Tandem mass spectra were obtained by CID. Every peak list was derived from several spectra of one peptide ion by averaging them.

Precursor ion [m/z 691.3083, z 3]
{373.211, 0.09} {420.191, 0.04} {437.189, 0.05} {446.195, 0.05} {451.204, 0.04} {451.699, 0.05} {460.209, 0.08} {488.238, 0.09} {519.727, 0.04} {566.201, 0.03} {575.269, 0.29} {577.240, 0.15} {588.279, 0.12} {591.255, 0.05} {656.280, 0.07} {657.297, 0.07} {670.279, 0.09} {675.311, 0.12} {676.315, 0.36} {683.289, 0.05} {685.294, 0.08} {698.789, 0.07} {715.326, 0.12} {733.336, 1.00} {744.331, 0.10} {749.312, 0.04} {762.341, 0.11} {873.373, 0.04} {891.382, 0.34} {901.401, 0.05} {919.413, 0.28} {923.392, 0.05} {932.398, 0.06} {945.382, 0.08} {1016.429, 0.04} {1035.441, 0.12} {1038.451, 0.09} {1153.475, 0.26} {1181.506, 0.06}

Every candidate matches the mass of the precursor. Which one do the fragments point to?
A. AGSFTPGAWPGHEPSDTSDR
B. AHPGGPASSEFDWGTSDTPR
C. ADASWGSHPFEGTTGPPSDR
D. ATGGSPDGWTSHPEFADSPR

The peptide is AHPGGPASSEFDWGTSDTPR (B). Ion matches (b and y): 0 for A, 23 for B, 1 for C and 1 for D.

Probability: 99%
Fragment matches:
373.211,y3
420.191,b5
437.189,b10-18(2+)
446.195,b10(2+)
451.204,y8-18(2+)
451.699,y8-17(2+)
460.209,y8(2+)
488.238,y4
519.727,b11(2+)
575.269,y5
577.240,b12(2+)
588.279,b7
591.255,y10(2+)
657.297,b8-18
670.279,b13(2+)
675.311,b8
676.315,y6
685.294,precursor-18(3+)
698.789,b14(2+)
715.326,y7-18
733.336,y7
744.331,b9-18
749.312,b15(2+)
762.341,b9
873.373,b10-18
891.382,b10
901.401,y8-18
919.413,y8
923.392,y18-18(2+)
932.398,y18(2+)
1016.429,y9-18
1038.451,b11
1153.475,b12
1181.506,y10